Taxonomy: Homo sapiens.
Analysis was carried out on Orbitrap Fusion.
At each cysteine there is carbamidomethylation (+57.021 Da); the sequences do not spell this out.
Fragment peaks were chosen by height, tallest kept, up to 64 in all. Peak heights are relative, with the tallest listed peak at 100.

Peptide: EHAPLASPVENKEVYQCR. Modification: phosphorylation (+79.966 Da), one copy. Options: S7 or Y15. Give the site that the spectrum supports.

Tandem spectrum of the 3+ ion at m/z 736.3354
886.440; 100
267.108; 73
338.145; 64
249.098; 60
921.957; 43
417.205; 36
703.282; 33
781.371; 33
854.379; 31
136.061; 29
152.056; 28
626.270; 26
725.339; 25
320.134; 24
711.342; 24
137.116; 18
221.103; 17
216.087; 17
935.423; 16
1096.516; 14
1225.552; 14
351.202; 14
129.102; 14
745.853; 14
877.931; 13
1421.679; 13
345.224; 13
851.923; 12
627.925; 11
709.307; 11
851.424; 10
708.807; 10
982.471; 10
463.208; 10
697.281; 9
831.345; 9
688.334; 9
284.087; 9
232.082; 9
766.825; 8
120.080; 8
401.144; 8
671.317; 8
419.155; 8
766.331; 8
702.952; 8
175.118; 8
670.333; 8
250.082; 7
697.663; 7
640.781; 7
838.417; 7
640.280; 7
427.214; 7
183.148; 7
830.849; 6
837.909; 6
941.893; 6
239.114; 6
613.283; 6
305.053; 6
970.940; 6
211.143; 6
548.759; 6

For y4 at 626.270, y5 at 725.339 and y6 at 854.379, S7 gives a match and placement on Y15 gives none. S7 is the site: EHAPLAS(+79.97)PVENKEVYQCR.

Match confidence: near certain
Ion assignments: 175.12 y1; 463.21 y3; 626.27 y4; 725.34 y5; 854.38 y6; 1096.52 y8; 548.76 y8^2; 1421.68 y11; 711.34 y11^2; 935.42 y15^2; 970.94 y16^2; 267.11 b2; 338.15 b3; 745.85 y12-H3PO4^2; 781.37 y13-H3PO4^2; 837.91 y14-H3PO4^2; 886.44 y15-H3PO4^2; 921.96 y16-H3PO4^2; 249.10 b2-H2O; 320.13 b3-H2O; 688.33 b7-H3PO4; 239.11 a2; 183.15 int(PL-CO); 211.14 int(PL); 838.42 y14-H3PO4^2 iso1